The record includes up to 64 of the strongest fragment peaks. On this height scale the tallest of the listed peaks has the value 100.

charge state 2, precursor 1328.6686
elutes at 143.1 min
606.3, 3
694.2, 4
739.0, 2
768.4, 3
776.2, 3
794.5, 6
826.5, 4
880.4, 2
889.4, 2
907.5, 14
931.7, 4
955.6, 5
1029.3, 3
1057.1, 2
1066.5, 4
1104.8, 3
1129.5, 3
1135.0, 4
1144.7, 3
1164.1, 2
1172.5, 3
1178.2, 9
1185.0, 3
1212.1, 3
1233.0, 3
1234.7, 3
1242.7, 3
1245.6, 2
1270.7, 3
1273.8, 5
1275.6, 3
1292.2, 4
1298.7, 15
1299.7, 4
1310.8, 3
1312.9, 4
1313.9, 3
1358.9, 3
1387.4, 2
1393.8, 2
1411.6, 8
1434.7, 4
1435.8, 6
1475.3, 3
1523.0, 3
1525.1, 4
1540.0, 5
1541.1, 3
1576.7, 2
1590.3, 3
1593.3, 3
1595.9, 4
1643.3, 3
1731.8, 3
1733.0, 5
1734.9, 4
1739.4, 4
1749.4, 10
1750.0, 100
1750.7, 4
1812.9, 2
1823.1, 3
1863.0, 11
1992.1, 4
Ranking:
1) DADSLYEIPLQLSQQNMDDIVIK(+8.01) [99%]
PTMs: a heavy SILAC label on K23
Molecular formula: C109[13C]6H186N26[15N]2O41S
Precursor error: +1.3 ppm
Backbone bonds with an ion: 8 of 22
Protein's organism: Staphylococcus aureus
Measured neutral mass: 2655.323 Da
Interpreted peaks:
* 955.6 = y8
* 1298.7 = y11
* 1411.6 = y12
* 1540.0 = y13
* 1750.0 = y15
* 1863.0 = y16
* 1992.1 = y17
* 1178.2 = y20++
* 794.5 = b7
* 907.5 = b8
* 1245.6 = b11
* 1358.9 = b12
* 1066.5 = y9-NH3
* 1393.8 = y12-H2O
* 1523.0 = y13-NH3
* 1733.0 = y15-NH3
* 889.4 = b8-H2O
* 1299.7 = y11 isotope
* 1541.1 = y13 isotope

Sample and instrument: The sample analysed here came from Staphylococcus aureus subsp. aureus str. Newman. Peptides were generated by digestion with trypsin. For these spectra the fragmentation method was CID. Low-resolution MS/MS; allow 0.5 m/z on fragment masses.